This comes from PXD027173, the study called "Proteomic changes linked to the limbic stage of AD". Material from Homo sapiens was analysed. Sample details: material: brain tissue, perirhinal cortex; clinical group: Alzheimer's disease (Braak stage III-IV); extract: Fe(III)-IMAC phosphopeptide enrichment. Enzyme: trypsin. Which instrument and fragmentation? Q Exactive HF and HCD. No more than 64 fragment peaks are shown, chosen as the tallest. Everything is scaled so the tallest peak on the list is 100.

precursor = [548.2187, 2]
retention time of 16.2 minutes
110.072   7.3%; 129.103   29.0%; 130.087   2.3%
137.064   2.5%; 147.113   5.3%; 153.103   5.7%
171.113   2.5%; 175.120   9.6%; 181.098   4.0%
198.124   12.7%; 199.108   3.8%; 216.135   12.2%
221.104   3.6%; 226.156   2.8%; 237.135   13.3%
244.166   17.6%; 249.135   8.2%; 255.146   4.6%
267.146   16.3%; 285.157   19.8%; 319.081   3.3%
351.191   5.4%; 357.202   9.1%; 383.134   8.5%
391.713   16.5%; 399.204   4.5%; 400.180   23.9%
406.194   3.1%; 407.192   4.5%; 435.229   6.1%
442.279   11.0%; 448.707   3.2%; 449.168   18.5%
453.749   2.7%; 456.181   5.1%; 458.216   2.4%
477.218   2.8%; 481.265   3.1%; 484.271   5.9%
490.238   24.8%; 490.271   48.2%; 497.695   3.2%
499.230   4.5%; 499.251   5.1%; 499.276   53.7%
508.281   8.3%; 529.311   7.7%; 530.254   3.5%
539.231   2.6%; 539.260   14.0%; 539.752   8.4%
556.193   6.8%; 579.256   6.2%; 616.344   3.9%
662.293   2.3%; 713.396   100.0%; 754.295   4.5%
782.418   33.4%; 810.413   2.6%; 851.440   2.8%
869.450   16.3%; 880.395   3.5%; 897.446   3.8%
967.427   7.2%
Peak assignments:
immonium H: 110.072
y1-18: 129.103
y1-17: 130.087
y1: 147.113
a2: 171.113
b2-18: 181.098
b2: 199.108
y2-18: 226.156
y2: 244.166
y7-98^2: 400.180
y8-98^2: 448.707
y7^2: 449.168
y8^2: 497.695
p-98^2: 499.230
y5: 579.256
y6-98: 662.293
b7-98: 754.295
Potential peptides:
1) TPHT[+79.9663]PGT[+79.9663]PK (firm)
Modifications: phosphorylation on T4 and phosphorylation on T7
Molecular formula: C41H68N12O19P2
Monoisotopic mass: 1094.4199 Da
Share of listed intensity explained: 20%
Cleavages seen: 5 of 8
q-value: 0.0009
Protein match: Microtubule-associated protein 2 (MAP2, P11137)
Order not shown by the fragments: H3-T4, P5-T7